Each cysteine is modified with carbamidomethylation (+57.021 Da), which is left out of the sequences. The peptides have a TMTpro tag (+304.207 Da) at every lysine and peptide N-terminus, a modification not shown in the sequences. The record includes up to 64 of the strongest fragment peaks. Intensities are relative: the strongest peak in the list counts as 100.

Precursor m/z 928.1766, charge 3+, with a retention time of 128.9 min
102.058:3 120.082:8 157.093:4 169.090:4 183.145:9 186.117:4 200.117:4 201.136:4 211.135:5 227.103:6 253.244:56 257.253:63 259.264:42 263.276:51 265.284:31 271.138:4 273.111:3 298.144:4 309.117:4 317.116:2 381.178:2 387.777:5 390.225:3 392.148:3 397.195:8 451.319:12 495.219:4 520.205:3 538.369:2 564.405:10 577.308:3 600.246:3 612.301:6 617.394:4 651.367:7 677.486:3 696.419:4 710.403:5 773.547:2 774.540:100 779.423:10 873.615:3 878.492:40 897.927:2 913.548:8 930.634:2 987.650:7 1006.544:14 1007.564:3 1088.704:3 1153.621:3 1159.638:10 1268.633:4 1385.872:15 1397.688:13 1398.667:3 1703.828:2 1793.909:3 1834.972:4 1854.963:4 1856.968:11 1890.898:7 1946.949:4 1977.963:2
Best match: SSTAQVQFDEPEATGGVPILK
Estimated confidence: 0.99
Error: +1.2 ppm; Matched intensity: 37%; Bonds covered: 15 of 20; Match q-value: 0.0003
Peak assignments: 120.082 = imm. F; 387.777 = y4 2+; 392.148 = FDE internal; 451.319 = y1; 520.205 = QFDE internal; 564.405 = y2; 651.367 = b4; 677.486 = y3; 774.540 = y4; 779.423 = b5; 873.615 = y5; 878.492 = b6; 930.634 = y6; 987.650 = y7; 1006.544 = b7; 1088.704 = y8; 1153.621 = b8; 1268.633 = b9; 1397.688 = b10

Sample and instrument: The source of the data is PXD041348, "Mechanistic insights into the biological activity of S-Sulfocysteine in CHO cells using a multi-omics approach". The analysed material came from Cricetulus griseus. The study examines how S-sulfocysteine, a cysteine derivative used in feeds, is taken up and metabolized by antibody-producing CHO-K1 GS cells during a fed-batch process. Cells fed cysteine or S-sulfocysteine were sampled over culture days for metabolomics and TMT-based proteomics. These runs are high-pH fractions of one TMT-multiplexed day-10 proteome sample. Sample details: run type: fraction series; strain: CHO-K1 GS; material: cells; extract: tryptic peptides, high pH reversed-phase fraction; fraction: fraction 2. Proteins were proteolysed with trypsin. MS/MS acquired on timsTOF Pro.